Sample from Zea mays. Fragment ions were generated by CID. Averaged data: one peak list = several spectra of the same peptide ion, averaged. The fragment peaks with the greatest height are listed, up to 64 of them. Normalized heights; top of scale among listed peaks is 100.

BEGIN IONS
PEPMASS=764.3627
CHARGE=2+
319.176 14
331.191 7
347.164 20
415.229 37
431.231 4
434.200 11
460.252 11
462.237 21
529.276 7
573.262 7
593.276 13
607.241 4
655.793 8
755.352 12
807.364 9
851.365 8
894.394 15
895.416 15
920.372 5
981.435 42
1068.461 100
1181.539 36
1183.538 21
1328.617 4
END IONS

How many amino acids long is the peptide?
Its length is 15 residues.

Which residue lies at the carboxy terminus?
K, that is, lysine.

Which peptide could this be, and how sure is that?
GAAFLSSSVDMMSPK (prob. 99%)

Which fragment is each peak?
- a4, 319.18
- y3, 331.19
- b4, 347.16
- b5, 460.25
- y4, 462.24
- b6-18, 529.28
- y5, 593.28
- y12-18^2+, 655.79
- precursor-18^2+, 755.35
- y7, 807.36
- y8, 894.39
- y9, 981.44
- y10, 1068.46
- y11, 1181.54
- y12, 1328.62

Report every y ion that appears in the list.
y3, y4, y5, y7, y8, y9, y10, y11 and y12.

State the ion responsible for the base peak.
mz=1068.461; ion=y10; description=the last 10 residues (SSSVDMMSPK), charge 1+

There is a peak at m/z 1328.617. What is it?
Ion: y12. m/z: 1328.617. Corresponds to the last 12 residues (FLSSSVDMMSPK), charge 1+.

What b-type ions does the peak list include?
b4 and b5.